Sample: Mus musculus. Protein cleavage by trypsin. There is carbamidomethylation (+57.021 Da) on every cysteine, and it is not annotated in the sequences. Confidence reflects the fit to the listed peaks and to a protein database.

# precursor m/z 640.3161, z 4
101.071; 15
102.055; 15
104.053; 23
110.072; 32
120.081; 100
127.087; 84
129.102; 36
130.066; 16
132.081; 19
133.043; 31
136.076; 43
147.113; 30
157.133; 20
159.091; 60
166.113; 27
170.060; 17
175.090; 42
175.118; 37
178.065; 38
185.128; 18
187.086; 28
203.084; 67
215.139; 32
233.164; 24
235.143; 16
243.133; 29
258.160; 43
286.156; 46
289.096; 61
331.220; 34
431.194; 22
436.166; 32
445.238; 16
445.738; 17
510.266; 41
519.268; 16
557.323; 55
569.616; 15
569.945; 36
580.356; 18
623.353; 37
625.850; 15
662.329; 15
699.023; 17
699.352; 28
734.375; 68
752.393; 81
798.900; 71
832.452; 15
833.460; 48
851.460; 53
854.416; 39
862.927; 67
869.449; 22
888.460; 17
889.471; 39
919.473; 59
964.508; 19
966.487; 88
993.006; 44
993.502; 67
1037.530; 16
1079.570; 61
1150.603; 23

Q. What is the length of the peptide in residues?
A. It contains 21 residues.

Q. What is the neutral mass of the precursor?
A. The value is 2557.235 Da, the product of (m/z − 1.00728) and 4.

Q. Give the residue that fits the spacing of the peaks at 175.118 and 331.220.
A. Measured gap 156.102 versus residue mass 156.101: a match to arginine (R).

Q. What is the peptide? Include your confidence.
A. VWCQFLQEGCHPLVTSAVDRR
How sure: near certain, 99%

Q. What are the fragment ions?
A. 175.12 y1 +R | 331.22 y2 +R | 166.11 y2(2+) | 557.32 y10(2+) | 625.85 y11(2+) +H | 734.38 y13(2+) +GC | 798.90 y14(2+) +E | 862.93 y15(2+) +Q | 919.47 y16(2+) +L | 993.01 y17(2+) +F | 286.16 b2 +VW | 854.42 y15-NH3(2+) | 258.16 a2 | 436.17 int(CQF) | 101.07 immonium Q | 102.06 immonium E | 110.07 immonium H | 120.08 immonium F | 133.04 immonium C(cam) | 159.09 immonium W | 993.50 y17(2+) 13C

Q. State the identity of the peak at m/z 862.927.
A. m/z 862.927 is identified as y15(2+), representing the last 15 residues (QEGCHPLVTSAVDRR), charge 2+.